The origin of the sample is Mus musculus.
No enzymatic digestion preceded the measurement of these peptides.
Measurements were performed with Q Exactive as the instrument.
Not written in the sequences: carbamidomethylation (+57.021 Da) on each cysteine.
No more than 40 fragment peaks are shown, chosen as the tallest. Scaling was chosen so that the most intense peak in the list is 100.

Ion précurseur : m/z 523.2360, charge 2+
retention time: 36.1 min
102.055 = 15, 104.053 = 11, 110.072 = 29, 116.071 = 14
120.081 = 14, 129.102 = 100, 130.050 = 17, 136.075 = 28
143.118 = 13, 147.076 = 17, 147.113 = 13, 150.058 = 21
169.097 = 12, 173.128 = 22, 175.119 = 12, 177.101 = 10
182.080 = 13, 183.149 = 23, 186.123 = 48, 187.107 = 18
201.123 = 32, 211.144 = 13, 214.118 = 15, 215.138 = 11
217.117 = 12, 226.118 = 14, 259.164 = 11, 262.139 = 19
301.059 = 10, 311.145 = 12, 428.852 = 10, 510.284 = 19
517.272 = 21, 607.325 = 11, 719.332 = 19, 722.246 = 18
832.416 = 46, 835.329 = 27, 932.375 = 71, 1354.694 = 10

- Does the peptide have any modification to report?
  The answer is no.

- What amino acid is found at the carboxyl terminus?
  Lysine, i.e. K.

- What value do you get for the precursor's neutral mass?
  1044.457 Da, from (m/z − 1.00728) × 2.

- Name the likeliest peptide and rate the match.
  LPLDDDDDK
Confidence: 0.99
Other contenders: -

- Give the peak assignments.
  147.113,y1
262.139,y2
722.246,y6
835.329,y7
932.375,y8
211.144,b2
129.102,y1-18
183.149,a2

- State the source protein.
  trypsin (Prss3b, Q9CPN9), residues 16 to 24.

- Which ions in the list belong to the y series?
  y1, y2, y6, y7 and y8.

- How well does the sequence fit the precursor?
  We calculate m/z 523.2378, so the error is -3.5 ppm.